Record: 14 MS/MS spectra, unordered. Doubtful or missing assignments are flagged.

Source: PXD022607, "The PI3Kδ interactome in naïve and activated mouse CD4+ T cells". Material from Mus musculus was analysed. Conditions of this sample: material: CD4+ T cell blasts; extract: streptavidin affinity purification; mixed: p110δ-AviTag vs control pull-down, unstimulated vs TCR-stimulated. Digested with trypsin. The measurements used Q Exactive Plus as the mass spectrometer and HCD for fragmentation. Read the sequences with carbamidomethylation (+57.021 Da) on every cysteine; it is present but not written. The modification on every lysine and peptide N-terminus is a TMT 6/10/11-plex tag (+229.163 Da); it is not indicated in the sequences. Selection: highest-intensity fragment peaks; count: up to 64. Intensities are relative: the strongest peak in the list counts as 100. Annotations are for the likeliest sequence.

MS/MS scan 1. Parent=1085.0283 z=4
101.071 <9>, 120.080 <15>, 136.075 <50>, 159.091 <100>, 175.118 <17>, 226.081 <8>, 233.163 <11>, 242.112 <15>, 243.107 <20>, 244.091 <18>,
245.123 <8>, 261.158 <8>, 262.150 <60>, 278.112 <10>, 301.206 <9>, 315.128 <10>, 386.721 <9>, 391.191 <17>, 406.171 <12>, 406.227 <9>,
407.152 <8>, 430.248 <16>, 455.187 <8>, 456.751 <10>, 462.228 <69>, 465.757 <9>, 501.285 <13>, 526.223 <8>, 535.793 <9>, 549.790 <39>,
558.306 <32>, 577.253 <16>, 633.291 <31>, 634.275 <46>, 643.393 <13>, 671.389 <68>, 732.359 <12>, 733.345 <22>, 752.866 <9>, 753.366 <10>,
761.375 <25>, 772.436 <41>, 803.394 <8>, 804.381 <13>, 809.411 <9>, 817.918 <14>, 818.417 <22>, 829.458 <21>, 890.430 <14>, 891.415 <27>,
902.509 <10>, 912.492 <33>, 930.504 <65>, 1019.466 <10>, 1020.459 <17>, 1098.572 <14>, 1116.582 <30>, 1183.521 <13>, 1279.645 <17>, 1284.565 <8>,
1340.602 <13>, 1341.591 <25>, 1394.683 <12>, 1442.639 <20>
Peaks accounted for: nothing assigned
Rank 1: unknown

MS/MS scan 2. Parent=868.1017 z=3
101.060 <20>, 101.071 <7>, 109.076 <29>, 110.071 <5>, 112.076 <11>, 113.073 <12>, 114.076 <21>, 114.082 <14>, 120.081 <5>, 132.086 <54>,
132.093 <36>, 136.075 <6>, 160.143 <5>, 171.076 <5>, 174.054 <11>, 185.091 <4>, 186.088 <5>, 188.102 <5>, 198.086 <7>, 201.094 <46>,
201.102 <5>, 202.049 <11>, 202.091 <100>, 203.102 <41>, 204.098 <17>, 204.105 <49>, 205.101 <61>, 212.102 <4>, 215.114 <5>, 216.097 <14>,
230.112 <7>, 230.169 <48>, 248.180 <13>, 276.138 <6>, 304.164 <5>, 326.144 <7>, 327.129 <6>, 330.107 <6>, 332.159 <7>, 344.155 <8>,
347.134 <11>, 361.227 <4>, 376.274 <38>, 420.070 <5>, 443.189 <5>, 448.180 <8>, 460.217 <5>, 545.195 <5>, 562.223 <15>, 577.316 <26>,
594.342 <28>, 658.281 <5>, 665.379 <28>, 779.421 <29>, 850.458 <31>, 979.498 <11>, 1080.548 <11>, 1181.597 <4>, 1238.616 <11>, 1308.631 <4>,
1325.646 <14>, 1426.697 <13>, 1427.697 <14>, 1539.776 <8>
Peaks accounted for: nothing assigned
Rank 1: unknown

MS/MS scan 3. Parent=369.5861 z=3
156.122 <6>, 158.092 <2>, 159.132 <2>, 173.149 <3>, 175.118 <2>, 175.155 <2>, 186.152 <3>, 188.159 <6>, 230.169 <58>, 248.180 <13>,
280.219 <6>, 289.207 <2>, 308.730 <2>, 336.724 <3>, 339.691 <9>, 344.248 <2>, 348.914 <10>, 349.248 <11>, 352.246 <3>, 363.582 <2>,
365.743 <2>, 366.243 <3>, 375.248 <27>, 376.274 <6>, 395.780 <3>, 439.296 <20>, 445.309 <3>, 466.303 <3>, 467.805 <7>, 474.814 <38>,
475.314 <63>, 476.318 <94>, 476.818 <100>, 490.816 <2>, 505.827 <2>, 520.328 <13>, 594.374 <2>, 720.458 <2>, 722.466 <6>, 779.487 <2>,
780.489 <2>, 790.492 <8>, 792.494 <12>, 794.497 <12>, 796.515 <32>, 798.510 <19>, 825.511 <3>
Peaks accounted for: nothing assigned
Rank 1: none found

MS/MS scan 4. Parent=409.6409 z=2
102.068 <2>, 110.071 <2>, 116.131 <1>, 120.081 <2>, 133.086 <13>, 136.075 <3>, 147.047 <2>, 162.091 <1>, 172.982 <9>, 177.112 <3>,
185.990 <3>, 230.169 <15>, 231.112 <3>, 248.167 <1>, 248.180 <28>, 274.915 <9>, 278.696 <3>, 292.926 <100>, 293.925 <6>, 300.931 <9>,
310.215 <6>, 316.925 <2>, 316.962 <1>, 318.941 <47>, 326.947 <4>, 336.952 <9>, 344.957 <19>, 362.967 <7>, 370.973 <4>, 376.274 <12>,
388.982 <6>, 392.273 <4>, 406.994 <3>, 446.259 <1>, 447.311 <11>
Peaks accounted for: nothing assigned
Rank 1: unknown

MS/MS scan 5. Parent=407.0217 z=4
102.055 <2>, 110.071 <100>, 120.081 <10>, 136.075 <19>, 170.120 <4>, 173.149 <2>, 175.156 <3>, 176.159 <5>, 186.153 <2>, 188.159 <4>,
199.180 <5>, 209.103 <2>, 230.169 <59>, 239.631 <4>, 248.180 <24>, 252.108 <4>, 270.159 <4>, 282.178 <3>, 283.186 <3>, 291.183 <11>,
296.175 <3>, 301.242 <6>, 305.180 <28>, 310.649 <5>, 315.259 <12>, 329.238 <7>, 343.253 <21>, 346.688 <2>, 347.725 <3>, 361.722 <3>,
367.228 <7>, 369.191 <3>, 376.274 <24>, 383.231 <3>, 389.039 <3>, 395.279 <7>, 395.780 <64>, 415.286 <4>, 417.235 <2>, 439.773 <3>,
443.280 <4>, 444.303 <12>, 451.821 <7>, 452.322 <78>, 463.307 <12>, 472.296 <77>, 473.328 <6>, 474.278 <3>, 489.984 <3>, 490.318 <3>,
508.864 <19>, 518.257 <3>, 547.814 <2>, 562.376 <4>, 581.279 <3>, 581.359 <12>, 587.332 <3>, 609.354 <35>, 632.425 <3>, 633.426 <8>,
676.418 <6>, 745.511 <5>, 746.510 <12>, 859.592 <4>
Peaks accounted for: 376.27 (y1 +K); 395.78 (y3++ +GK); 452.32 (y4++ +I); 508.86 (y5++ +L); 343.25 (b1 +I); 472.30 (b2 +E); 609.35 (b3 +H); 305.18 (b3++); 361.72 (b4++ +L); 296.18 (b3-H2O++); 315.26 (a1); 444.30 (a2); 581.36 (a3); 415.29 (internal-GK); 102.06 (imm E); 110.07 (imm H); 230.17 (cleaved tag)
Rank 1: IEHLIGKK
Confidence in the match: 0.90

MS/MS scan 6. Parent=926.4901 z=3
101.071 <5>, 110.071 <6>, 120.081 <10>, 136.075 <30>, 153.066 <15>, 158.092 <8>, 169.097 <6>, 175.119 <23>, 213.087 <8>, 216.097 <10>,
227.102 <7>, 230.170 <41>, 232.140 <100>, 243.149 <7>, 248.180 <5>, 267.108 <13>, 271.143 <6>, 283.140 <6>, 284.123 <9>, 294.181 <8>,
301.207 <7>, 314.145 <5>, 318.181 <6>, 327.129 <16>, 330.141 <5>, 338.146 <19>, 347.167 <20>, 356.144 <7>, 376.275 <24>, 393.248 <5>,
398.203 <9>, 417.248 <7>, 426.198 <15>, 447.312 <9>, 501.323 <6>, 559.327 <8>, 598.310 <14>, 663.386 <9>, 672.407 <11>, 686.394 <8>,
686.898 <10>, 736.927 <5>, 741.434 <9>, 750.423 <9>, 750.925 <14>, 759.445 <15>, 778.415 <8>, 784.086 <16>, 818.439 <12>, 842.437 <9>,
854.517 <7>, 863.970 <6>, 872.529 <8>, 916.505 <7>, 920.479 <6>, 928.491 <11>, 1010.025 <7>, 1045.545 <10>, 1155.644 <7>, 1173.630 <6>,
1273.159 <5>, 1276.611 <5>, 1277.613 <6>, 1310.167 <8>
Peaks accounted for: nothing assigned
Rank 1: no reliable match

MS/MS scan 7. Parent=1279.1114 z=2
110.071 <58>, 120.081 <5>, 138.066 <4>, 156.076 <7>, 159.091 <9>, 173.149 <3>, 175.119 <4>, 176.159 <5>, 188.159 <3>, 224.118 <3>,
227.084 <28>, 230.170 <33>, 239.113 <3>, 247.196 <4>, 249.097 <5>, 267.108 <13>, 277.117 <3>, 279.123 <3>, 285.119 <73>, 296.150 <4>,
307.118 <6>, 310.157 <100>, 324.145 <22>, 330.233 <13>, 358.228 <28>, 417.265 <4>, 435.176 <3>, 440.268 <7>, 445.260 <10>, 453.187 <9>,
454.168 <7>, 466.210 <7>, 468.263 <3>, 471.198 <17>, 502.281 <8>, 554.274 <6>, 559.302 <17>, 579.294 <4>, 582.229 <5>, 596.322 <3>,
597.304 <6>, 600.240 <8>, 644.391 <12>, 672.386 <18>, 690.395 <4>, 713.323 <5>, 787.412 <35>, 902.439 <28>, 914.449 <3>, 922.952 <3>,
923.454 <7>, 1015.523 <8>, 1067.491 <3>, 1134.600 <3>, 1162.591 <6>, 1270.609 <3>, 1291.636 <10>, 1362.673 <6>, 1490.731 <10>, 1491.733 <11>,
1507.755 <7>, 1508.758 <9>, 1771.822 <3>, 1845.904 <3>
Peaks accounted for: nothing assigned
Rank 1: not identified

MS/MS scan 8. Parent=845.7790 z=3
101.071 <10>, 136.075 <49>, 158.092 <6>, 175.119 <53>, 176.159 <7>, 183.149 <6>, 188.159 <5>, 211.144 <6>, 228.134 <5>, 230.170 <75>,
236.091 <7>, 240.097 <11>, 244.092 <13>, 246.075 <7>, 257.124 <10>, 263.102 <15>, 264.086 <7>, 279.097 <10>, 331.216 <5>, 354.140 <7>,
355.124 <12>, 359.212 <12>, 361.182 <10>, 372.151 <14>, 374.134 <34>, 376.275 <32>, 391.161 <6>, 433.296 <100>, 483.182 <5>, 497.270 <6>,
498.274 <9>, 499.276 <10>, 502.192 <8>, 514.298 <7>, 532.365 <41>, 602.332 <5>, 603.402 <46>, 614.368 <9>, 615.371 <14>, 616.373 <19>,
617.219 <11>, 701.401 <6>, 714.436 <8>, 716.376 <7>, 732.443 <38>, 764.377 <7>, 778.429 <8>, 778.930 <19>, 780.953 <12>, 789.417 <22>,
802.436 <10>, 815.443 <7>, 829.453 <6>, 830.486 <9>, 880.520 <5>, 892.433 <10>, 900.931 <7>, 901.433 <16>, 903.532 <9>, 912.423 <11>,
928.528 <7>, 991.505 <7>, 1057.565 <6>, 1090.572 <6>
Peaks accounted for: nothing assigned
Rank 1: unassigned

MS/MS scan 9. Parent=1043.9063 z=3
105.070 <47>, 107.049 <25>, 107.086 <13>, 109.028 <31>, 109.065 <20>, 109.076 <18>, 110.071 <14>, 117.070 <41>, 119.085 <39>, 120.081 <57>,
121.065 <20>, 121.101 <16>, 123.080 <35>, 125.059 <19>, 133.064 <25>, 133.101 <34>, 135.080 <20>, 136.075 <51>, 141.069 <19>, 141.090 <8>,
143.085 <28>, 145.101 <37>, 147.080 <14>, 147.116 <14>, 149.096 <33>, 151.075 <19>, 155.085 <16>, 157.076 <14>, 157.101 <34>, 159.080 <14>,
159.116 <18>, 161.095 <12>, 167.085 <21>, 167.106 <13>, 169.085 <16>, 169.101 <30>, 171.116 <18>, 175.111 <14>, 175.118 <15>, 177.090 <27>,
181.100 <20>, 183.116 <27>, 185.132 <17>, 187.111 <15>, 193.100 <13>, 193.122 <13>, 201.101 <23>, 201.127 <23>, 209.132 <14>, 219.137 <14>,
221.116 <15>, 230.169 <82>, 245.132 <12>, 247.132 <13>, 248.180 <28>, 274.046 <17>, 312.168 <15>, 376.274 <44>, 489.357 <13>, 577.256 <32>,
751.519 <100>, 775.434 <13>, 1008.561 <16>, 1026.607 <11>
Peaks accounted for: nothing assigned
Rank 1: none found

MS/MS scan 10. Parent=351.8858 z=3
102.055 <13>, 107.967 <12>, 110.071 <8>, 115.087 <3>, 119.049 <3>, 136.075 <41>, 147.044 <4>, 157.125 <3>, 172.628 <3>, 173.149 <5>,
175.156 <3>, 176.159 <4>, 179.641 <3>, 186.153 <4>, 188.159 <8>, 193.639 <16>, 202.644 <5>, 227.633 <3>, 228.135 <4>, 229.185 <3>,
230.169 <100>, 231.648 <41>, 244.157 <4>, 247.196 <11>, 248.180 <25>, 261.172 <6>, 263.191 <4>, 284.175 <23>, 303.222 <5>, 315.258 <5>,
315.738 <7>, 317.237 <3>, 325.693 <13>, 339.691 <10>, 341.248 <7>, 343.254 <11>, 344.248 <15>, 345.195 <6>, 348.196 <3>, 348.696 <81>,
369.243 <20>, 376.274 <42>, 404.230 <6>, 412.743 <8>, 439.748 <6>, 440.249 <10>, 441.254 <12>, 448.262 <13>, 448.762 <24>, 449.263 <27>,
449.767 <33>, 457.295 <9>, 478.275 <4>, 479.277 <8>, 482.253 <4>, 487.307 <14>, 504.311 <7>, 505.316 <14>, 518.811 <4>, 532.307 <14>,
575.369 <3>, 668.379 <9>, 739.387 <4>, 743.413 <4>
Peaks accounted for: nothing assigned
Rank 1: unidentified

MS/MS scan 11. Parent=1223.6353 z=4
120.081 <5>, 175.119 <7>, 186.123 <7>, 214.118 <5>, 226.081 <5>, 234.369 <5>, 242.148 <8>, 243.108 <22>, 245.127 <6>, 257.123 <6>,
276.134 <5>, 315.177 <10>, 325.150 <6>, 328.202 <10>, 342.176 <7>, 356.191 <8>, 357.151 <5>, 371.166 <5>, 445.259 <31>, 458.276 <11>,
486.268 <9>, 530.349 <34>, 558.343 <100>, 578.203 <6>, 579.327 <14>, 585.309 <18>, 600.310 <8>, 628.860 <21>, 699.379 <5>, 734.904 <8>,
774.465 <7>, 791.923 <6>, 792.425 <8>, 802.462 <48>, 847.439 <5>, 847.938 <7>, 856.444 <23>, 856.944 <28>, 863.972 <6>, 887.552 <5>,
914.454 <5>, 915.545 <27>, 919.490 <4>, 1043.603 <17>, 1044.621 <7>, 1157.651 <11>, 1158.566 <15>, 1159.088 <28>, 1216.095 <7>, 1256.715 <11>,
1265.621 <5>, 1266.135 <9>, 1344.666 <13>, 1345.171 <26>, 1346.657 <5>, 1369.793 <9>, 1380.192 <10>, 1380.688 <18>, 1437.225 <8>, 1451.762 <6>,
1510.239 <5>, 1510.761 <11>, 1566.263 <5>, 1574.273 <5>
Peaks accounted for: nothing assigned
Rank 1: unidentified

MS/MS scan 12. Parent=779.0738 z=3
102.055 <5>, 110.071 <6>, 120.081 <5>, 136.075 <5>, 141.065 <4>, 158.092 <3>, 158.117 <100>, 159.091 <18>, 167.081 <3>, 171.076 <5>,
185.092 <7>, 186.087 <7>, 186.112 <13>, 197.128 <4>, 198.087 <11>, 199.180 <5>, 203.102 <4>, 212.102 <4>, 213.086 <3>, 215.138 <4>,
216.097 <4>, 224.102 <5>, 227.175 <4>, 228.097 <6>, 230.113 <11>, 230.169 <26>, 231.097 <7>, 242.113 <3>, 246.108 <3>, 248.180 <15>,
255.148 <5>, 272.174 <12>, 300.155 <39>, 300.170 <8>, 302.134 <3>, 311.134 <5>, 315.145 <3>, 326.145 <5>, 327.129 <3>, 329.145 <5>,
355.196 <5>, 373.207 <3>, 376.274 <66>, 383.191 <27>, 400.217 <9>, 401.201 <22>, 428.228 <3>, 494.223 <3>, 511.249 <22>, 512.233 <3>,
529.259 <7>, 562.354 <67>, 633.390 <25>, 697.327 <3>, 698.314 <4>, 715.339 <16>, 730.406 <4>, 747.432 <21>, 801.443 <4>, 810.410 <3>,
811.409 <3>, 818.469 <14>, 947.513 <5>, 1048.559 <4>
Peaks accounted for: nothing assigned
Rank 1: unassigned

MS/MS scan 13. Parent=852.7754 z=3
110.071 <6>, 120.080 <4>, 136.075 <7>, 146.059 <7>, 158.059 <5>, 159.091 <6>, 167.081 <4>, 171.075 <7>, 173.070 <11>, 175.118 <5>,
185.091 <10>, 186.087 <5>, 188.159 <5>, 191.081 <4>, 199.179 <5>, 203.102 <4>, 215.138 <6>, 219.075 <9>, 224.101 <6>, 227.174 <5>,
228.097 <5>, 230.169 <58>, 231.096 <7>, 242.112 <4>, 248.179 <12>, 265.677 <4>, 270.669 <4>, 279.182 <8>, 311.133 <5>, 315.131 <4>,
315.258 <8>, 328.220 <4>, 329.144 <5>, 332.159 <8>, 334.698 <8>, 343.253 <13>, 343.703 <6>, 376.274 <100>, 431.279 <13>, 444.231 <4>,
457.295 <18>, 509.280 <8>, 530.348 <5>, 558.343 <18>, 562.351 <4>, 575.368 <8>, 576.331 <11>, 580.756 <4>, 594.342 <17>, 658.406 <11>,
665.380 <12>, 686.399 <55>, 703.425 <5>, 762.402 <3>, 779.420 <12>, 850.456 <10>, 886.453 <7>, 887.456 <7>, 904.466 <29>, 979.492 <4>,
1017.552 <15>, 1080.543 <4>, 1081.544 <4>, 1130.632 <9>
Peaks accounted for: nothing assigned
Rank 1: unidentified

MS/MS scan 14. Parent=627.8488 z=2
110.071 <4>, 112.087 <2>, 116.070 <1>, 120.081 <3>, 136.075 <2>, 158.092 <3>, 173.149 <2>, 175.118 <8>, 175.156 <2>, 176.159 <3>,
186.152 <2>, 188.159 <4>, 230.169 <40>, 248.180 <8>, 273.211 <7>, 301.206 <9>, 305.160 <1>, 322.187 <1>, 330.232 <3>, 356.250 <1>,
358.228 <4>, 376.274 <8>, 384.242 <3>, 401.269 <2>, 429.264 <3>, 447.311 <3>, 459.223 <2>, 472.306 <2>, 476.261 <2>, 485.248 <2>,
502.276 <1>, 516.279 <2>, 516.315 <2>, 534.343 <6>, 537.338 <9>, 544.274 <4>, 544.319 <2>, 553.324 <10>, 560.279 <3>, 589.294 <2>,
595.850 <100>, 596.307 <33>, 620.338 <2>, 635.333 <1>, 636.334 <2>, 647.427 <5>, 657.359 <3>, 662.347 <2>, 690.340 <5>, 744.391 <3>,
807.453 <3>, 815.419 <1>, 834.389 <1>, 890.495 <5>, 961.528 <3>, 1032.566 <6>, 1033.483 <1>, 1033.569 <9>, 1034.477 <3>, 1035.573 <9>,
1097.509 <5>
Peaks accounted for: 376.27 (y1 +K); 447.31 (y2 +A); 534.34 (y3 +S); 647.43 (y4 +L); 807.45 (y5 +C); 301.21 (b1 +A); 890.50 (y6-CH4SO); 384.24 (b2-CH4SO); 544.27 (b3-CH4SO); 657.36 (b4-CH4SO); 744.39 (b5-CH4SO); 273.21 (a1); 595.85 (p-CH4SO++); 230.17 (cleaved tag)
Rank 1: AM[+15.9949]CLSAK
Confidence in the match: 0.90